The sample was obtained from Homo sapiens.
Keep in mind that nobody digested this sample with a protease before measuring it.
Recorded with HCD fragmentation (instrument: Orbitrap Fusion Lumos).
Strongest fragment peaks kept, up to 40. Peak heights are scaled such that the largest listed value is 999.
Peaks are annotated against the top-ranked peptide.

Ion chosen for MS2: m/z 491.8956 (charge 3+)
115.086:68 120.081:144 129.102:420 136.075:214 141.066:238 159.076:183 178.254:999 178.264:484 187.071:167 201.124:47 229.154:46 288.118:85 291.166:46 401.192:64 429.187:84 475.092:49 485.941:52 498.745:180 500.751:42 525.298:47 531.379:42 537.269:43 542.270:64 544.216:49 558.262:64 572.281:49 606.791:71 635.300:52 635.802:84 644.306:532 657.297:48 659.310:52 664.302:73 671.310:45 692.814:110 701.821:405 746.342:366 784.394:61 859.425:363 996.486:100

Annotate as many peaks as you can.
288.12: y3
558.26: y5
659.31: y6
746.34: y7
859.43: y8
996.49: y9
498.75: y9++
572.28: y10++
644.31: y12++
701.82: y13++
187.07: b2
606.79: y11-H2O++
635.30: y12-H2O++
692.81: y13-H2O++
159.08: a2
201.12: internal-LS
429.19: internal-GSFH
120.08: imm. F

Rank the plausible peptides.
ADGSFHLSTRNPDG (firm)

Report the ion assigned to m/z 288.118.
The signal at m/z 288.118 is annotated y3: the last 3 residues (PDG), charge 1+.